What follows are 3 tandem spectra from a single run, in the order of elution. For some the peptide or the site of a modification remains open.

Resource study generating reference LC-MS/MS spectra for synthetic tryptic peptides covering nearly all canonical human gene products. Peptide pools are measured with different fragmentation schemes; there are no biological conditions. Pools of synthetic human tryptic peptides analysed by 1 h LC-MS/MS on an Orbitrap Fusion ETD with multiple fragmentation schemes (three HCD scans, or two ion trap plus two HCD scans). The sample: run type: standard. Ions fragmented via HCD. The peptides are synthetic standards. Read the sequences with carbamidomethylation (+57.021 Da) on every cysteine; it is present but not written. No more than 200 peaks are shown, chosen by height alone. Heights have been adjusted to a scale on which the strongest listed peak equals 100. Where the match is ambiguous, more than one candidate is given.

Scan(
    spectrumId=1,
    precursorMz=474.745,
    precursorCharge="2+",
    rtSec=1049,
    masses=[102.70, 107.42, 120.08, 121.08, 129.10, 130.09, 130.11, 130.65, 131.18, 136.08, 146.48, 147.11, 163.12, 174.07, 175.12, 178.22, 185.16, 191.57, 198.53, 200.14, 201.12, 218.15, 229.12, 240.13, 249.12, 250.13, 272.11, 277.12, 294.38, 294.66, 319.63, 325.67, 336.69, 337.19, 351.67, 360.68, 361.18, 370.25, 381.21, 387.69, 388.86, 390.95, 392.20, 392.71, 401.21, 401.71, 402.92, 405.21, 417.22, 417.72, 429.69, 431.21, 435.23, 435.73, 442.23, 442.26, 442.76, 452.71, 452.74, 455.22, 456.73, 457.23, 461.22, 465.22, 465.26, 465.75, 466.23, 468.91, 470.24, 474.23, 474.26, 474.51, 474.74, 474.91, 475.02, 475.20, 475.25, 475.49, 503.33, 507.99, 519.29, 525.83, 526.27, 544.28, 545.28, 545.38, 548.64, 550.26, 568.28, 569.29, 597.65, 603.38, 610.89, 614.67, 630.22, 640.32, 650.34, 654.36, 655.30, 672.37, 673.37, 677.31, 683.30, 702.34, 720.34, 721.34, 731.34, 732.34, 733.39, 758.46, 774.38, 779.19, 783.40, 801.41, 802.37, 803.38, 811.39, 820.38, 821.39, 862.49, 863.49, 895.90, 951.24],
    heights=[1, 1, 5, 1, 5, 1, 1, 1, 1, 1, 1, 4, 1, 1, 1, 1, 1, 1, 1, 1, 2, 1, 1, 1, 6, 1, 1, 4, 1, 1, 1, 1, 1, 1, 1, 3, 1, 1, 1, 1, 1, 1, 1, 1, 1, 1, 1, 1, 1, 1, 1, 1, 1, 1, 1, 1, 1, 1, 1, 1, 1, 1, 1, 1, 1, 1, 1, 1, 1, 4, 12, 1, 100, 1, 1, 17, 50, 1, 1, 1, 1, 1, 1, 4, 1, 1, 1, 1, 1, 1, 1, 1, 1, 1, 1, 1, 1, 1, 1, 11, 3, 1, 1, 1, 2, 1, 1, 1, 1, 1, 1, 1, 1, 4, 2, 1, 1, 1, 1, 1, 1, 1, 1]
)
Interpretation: FEKYYAK (99%)
Calculated mass: 947.4753 Da
Explained intensity: 57%
Precursor neutral mass: 947.475 Da
What each peak is: 147.11 = y1, 218.15 = y2, 381.21 = y3, 544.28 = y4, 672.37 = y5, 336.69 = y5(2+), 801.41 = y6, 401.21 = y6(2+), 277.12 = b2, 405.21 = b3, 568.28 = b4, 731.34 = b5, 129.10 = y1-18, 130.09 = y1-17, 200.14 = y2-18, 201.12 = y2-17, 526.27 = y4-18, 783.40 = y6-18, 392.20 = y6-18(2+), 550.26 = b4-18, 249.12 = a2, 466.23 = prec-17(2+), 474.74 = prec(2+), 120.08 = imm(F), 136.08 = imm(Y), 121.08 = imm(F) iso1, 130.11 = y1-18 iso1, 250.13 = a2 iso1, 337.19 = y5(2+) iso1, 392.71 = y6-18(2+) iso1, 401.71 = y6(2+) iso1, 545.28 = y4 iso1, 673.37 = y5 iso1, 732.34 = b5 iso1

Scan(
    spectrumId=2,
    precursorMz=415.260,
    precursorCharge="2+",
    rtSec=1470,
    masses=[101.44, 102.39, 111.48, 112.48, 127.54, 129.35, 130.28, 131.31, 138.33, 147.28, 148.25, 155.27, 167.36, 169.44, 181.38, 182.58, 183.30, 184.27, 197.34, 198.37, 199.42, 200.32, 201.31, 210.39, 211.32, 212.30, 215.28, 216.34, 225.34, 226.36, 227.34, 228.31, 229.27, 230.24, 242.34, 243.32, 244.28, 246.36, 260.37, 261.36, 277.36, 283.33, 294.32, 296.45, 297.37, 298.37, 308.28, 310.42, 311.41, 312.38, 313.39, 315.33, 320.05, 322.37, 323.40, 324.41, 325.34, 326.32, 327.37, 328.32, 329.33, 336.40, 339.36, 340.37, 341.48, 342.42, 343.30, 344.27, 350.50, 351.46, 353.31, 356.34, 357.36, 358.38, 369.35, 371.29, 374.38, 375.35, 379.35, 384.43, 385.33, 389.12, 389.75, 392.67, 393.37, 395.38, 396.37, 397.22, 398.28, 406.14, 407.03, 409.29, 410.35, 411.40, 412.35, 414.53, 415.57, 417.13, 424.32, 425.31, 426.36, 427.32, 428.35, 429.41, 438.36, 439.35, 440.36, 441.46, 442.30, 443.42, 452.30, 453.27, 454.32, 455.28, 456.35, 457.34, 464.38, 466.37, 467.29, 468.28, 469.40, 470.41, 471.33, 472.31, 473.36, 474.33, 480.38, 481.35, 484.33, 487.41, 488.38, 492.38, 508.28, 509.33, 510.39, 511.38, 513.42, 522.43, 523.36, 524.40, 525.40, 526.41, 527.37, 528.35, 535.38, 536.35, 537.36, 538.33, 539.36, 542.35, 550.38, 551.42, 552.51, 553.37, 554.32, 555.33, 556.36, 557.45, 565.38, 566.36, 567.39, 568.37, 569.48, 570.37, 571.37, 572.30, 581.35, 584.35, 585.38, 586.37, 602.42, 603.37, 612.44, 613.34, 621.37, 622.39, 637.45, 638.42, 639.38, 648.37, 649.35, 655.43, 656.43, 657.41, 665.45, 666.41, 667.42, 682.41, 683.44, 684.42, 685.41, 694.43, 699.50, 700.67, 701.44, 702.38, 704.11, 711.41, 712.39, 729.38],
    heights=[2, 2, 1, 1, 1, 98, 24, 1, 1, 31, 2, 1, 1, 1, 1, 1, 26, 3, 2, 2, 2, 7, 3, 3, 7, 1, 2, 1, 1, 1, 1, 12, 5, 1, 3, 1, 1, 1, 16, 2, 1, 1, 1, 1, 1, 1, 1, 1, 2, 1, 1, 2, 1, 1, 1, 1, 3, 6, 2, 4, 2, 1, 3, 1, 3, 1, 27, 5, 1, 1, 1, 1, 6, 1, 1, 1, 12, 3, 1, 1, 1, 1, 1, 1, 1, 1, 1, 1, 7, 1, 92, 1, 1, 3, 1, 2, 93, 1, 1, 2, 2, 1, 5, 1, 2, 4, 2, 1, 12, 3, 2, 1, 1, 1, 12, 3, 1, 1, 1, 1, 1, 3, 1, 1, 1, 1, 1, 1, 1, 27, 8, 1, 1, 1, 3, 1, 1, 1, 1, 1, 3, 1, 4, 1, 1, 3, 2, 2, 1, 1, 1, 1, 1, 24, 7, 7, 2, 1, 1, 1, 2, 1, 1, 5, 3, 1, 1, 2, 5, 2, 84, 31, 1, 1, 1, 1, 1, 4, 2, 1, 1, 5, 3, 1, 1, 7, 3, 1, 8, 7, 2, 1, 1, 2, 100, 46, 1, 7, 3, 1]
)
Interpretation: KVDLNLK (60%)
Precursor neutral mass: 828.505 Da
What each peak is: 584.35 = y5-18

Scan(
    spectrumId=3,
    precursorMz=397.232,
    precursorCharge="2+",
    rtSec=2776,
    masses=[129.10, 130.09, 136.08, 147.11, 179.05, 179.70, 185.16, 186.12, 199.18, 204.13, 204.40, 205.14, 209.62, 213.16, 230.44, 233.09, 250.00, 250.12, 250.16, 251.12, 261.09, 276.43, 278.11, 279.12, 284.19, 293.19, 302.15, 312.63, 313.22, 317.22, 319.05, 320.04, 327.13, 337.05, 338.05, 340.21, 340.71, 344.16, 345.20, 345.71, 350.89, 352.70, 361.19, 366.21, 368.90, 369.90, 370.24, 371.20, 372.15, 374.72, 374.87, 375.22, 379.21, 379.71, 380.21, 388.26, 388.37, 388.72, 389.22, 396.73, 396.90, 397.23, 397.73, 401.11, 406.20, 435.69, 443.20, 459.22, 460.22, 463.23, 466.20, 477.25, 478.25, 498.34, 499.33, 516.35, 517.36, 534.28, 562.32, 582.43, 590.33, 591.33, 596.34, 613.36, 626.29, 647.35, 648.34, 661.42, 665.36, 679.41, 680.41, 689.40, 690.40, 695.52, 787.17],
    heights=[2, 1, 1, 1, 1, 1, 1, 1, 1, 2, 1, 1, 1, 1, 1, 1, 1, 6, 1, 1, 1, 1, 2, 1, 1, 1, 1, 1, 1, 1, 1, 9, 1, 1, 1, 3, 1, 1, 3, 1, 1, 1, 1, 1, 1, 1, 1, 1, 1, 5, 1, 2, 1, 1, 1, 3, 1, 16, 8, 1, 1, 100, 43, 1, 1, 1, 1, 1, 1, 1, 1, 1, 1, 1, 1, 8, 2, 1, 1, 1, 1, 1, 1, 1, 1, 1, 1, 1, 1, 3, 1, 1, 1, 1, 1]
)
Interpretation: NYKAIGK (99%)
Calculated mass: 792.4494 Da
Explained intensity: 85%
Precursor neutral mass: 792.449 Da
What each peak is: 147.11 = y1, 204.13 = y2, 317.22 = y3, 388.26 = y4, 516.35 = y5, 679.41 = y6, 340.21 = y6(2+), 278.11 = b2, 406.20 = b3, 477.25 = b4, 590.33 = b5, 647.35 = b6, 129.10 = y1-18, 130.09 = y1-17, 186.12 = y2-18, 370.24 = y4-18, 250.16 = y5-17(2+), 261.09 = b2-17, 460.22 = b4-17, 250.12 = a2, 388.72 = prec-17(2+), 397.23 = prec(2+), 313.22 = KAI internal, 136.08 = imm(Y), 205.14 = y2 iso1, 251.12 = a2 iso1, 279.12 = b2 iso1, 340.71 = y6(2+) iso1, 389.22 = prec-17(2+) iso1, 397.73 = prec(2+) iso1, 478.25 = b4 iso1, 517.36 = y5 iso1, 591.33 = b5 iso1, 680.41 = y6 iso1